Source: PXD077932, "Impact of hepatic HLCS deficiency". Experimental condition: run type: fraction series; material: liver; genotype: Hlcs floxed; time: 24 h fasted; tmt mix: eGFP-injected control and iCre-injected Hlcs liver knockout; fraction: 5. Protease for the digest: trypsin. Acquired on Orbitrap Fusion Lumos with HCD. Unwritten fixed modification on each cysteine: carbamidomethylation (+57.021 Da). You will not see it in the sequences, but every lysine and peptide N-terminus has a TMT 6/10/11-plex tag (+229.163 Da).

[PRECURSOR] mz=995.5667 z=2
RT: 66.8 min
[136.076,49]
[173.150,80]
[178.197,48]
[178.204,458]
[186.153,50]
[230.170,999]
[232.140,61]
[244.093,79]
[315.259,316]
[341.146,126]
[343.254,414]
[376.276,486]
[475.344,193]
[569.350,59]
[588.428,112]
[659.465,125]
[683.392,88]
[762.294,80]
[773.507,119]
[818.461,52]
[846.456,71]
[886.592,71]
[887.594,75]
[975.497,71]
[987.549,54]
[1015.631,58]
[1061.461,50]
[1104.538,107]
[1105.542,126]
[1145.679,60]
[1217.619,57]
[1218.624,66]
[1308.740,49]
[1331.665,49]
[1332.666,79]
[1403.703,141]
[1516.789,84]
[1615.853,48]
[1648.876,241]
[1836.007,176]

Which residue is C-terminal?
Lysine (K).

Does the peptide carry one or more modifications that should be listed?
No, there is none to report.

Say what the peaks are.
y1 +K 376.276, y2 +V 475.344, y3 +L 588.428, y4 +A 659.465, y5 +N 773.507, y6 +L 886.592, y7 +E 1015.631, b1 +L 343.254, b3 +PE 569.350, b4 +N 683.392, b5 +Y 846.456, b6 +E 975.497, b7 +E 1104.538, b8 +L 1217.619, b9 +N 1331.665, a1 315.259, a5 818.461, internal EN 244.093, internal PEN 341.146, internal PENYEE 762.294, immonium Y 136.076, cleaved tag 230.170, y6 isotope 887.594, b7 isotope 1105.542, b8 isotope 1218.624, b9 isotope 1332.666

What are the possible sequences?
LPENYEELNALVK
Confidence in the match: firm, 99%